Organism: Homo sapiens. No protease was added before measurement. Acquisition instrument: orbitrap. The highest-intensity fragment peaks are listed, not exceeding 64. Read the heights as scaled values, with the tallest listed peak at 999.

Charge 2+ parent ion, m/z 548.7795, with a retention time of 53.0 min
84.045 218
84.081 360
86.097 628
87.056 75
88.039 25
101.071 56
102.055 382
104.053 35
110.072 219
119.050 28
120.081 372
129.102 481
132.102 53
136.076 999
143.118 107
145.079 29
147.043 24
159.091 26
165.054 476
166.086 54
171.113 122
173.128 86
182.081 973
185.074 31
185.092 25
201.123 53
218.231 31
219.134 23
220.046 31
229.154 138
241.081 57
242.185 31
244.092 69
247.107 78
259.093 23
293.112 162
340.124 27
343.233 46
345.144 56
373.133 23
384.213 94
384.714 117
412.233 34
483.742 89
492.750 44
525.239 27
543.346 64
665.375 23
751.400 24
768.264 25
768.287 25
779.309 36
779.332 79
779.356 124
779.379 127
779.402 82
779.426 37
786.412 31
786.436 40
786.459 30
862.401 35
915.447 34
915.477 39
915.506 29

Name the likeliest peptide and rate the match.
{"KLTSLNEEY": "confident, 99%"}

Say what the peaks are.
[(84.045, "imm. E-H2O"), (84.081, "imm. K-NH3"), (86.097, "imm. L/I"), (87.056, "imm. N"), (102.055, "imm. E"), (136.076, "imm. Y"), (182.081, "y_1"), (242.185, "b_2"), (293.112, "y_2-H2O"), (343.233, "b_3"), (373.133, "int(NEE)"), (384.714, "b_7-H2O++"), (543.346, "b_5"), (786.436, "b_7"), (915.477, "b_8")]

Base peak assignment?
The annotation at m/z 136.076 is imm. Y, which stands for the immonium ion of tyrosine.